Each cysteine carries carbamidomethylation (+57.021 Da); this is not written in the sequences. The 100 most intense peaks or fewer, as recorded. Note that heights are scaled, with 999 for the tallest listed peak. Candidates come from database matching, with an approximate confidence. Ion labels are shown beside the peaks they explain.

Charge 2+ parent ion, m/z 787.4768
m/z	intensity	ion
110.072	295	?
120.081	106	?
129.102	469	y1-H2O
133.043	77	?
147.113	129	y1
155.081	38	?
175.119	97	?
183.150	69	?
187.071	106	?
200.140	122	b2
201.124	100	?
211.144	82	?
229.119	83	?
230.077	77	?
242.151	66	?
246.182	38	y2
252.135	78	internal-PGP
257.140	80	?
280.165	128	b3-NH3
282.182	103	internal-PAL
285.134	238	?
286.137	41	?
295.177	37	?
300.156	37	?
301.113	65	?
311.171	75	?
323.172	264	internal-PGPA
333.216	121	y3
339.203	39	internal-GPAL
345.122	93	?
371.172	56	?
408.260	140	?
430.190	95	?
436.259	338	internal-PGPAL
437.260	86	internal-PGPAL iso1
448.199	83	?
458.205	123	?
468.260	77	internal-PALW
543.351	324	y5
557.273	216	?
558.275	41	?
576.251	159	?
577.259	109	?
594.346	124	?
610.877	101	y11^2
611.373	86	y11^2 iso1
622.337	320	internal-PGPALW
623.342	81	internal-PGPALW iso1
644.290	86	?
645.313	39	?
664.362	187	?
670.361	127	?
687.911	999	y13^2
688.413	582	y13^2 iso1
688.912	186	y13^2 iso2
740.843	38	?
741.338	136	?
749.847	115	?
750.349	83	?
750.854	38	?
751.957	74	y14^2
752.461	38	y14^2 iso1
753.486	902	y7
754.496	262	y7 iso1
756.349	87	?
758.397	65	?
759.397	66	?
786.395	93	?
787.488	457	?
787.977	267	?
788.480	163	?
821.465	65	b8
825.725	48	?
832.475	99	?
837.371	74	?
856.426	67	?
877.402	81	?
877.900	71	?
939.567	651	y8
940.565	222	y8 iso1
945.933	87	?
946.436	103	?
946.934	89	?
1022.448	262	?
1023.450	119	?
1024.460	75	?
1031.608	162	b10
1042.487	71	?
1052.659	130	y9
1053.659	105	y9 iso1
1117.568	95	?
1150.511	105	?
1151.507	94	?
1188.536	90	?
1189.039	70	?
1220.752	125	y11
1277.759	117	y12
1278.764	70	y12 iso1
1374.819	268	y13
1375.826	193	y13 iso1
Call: AKPGPALWPLPLSVK (prob. 99%)
PTMs: none | Molecular formula: C77H124N18O17 | Precursor mass error: -0.1 ppm | Matched intensity: 54% | Bond coverage: 11 of 14 | Precursor neutral mass: 1572.939 Da | Residues the ladder does not order: P5-A6, P9-L10, P11-L12

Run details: The sample was obtained from Homo sapiens. Sample conditions: run type: fraction series; strain: MHCC97H; material: cells; health: hepatocellular carcinoma; method: Q Exactive, data-dependent LC-MS/MS; fraction: fraction 21. The spectra were recorded with HCD fragmentation.